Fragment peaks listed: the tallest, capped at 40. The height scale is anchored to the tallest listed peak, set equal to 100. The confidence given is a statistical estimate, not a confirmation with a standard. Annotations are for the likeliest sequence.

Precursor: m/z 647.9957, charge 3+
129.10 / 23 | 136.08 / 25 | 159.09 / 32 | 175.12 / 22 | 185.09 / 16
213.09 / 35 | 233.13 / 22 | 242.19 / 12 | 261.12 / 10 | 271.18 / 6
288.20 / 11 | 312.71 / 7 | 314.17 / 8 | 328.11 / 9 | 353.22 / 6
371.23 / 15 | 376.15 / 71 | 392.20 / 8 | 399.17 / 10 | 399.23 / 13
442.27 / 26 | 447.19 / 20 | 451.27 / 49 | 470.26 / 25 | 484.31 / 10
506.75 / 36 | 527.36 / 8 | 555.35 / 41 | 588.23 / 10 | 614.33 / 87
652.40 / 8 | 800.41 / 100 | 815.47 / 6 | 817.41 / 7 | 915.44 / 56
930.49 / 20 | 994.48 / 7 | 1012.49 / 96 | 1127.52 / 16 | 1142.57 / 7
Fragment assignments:
ion	m/z
y1	175.12
y2	288.20
y3	451.27
y4	614.33
y5	800.41
y6	915.44
y7	1012.49
y7^2	506.75
y8	1127.52
b2	242.19
b3	371.23
b4	484.31
b5	555.35
b6	652.40
b7	815.47
b8	930.49
b10	1142.57
y2-NH3	271.18
y5-NH3^2	392.20
y7-H2O	994.48
b3-H2O	353.22
a5	527.36
int. DP-CO	185.09
int. DP	213.09
int. PY-CO	233.13
int. PY	261.12
int. ELA	314.17
int. DPD	328.11
int. PYD	376.15
int. PDW	399.17
int. KELA	442.27
int. APYD	447.19
int. PYDPD	588.23
imm Y	136.08
imm W	159.09
Best match: LKELAPYDPDWYYIR
Reliability: very strong, 99%
Molecular formula: C94H132N20O25
Calculated monoisotopic mass: 1940.9672 Da
Mass error: -1.0 ppm
Matched intensity: 93%
Bonds covered: 13 of 14
Measured neutral mass: 1940.965 Da

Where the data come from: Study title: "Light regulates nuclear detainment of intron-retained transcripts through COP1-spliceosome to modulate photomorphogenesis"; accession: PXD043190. The sample is from Arabidopsis thaliana. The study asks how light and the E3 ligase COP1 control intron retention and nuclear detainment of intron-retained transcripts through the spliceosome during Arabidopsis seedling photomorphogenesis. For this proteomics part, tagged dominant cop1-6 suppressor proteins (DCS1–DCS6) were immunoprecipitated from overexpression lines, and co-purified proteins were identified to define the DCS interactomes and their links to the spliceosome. Recorded for this sample: genotype: DCS3 overexpression (HA tag); treatment: immunoprecipitation bait DCS3 (HA tag). Protease: trypsin. Instrument and fragmentation method: Orbitrap Fusion, HCD.